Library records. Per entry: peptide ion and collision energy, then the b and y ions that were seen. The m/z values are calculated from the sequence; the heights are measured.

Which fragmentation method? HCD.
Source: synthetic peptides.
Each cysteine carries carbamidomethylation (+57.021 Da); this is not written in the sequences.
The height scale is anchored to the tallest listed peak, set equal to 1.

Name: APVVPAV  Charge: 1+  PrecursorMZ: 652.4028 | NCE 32
```text
535.3239, 0.020 = b6;
464.2867, 0.020 = b5;
385.2445, 0.140 = y4;
367.2340, 0.500 = b4;
286.1761, 0.890 = y3;
268.1656, 1.000 = b3;
189.1234, 0.040 = y2;
169.0972, 0.470 = b2
```

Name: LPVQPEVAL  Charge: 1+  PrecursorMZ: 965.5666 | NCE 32
```text
852.4825, 0.087 = y8;
834.4720, 0.116 = b8;
763.4349, 0.333 = b7;
664.3665, 0.290 = b6;
656.3614, 0.087 = y6;
528.3028, 0.913 = y5;
438.2711, 1.000 = b4;
310.2125, 0.319 = b3;
302.2074, 0.116 = y3;
211.1441, 0.391 = b2
```

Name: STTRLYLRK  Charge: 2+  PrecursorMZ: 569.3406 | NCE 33
```text
835.4672, 0.440 = b7;
722.3832, 0.330 = b6;
692.4454, 0.360 = y5;
579.3613, 0.300 = y4;
559.3198, 0.050 = b5;
496.2878, 1.000 = b8^2;
446.2358, 0.170 = b4;
416.2980, 0.070 = y3;
361.6952, 0.040 = b6^2;
303.2139, 0.060 = y2;
189.0870, 0.230 = b2;
147.1128, 0.190 = y1
```

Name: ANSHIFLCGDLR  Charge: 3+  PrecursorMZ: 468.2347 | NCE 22
```text
993.5186, 0.030 = y8;
943.4454, 0.010 = b8;
880.4346, 0.050 = y7;
783.4148, 0.380 = b7;
733.3661, 0.140 = y6;
670.3307, 0.500 = b6;
666.3299, 0.210 = y11^2;
620.2820, 1.000 = y5;
609.3084, 0.240 = y10^2;
565.7924, 0.050 = y9^2;
558.2505, 0.010 = b10^2;
523.2623, 0.110 = b5;
472.2263, 0.060 = b8^2;
460.2514, 0.950 = y4;
440.7209, 0.030 = y7^2;
410.1783, 0.050 = b4;
403.2299, 0.080 = y3;
392.2110, 0.130 = b7^2;
367.1867, 0.130 = y6^2;
335.6690, 0.060 = b6^2;
310.6447, 0.390 = y5^2;
288.2030, 0.510 = y2;
230.6293, 0.030 = y4^2;
186.0873, 0.070 = b2;
175.1190, 0.040 = y1
```